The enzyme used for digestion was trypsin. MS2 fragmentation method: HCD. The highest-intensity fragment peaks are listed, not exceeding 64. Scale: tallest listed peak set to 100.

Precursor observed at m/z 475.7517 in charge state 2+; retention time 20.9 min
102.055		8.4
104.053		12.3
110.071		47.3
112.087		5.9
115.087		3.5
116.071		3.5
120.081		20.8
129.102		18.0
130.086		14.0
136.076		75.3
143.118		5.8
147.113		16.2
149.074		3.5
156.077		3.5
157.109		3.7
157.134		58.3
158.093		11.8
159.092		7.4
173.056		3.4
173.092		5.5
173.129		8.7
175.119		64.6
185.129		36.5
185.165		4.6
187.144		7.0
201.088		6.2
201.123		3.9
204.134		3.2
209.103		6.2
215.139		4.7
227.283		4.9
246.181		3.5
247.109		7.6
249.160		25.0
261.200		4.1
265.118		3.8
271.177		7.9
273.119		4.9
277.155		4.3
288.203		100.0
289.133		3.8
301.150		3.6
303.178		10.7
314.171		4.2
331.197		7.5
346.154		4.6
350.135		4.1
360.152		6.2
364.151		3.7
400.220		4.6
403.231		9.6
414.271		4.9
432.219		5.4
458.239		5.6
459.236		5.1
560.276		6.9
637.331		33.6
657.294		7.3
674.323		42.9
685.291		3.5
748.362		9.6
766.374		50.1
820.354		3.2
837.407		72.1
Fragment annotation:
175.119 y1
288.203 y2
403.231 y3
637.331 y5
766.374 y6
837.407 y7
185.129 b2
314.171 b3
157.109 y1-H2O
158.093 y1-NH3
271.177 y2-NH3
748.362 y6-H2O
157.134 a2
173.092 int(AE-CO)
201.088 int(AE)
350.135 int(YAD)
364.151 int(AEY)
102.055 imm. E
112.087 imm. R-NH3
136.076 imm. Y
Proposed peptides:
- IAEYADLR (prob. 0.99)
Theoretical neutral mass: 949.4869 Da; Precursor mass error: +2.1 ppm; Bonds covered: 6 of 7; Specificity: one end was not made by the enzyme